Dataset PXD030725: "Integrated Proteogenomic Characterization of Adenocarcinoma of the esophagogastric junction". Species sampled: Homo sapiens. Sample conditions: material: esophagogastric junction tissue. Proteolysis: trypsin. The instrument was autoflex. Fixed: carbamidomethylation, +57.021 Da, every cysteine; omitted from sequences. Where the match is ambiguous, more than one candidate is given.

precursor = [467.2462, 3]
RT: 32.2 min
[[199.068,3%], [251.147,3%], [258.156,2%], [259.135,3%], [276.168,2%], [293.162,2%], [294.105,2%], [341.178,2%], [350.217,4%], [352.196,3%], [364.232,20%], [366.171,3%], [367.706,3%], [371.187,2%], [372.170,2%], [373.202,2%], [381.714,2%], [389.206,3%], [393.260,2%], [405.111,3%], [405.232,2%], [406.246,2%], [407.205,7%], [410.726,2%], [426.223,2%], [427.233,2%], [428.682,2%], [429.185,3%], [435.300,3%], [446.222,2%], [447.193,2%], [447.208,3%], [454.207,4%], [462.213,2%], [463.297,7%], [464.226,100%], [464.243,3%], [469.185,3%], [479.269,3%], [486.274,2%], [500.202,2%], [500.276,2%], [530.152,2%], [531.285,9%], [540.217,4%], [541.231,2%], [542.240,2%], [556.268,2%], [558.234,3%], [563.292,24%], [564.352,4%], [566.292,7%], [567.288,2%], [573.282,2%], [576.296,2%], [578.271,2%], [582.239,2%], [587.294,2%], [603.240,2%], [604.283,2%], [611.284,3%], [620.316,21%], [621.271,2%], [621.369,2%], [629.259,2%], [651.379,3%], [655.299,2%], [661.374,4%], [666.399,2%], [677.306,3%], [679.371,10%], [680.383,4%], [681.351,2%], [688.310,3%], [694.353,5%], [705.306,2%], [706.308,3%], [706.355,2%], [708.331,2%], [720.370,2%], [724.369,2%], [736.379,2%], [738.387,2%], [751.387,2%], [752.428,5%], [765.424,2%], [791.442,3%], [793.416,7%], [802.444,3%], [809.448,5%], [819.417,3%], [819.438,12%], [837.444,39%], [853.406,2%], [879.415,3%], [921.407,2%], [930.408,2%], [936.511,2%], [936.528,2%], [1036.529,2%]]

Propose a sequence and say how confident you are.
LLHVTDTGVGMTR 0.99

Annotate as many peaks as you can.
464.226 is y4, 837.444 is b8, 563.292 is y5, 620.316 is y6, 364.232 is b3, 819.438 is b8-H2O, 679.371 is b6, 463.297 is b4, 407.205 is y3, 809.448 is a8, 661.374 is b6-H2O, 350.217 is int LHV, 564.352 is b5, 651.379 is a6, 251.147 is int LH, 447.208 is y4-NH3, 259.135 is y2-NH3, 258.156 is y2-H2O, 446.222 is y4-H2O, 578.271 is y11-H2O++, 1036.529 is y10, 936.511 is b9, 587.294 is y11++, 276.168 is y2, 381.714 is b7-H2O++

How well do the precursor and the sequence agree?
theoretical_mz=467.2503; error=-8.7 ppm.

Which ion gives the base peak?
m/z 464.226 is labelled y4, which refers to the last 4 residues (GMTR), charge 1+.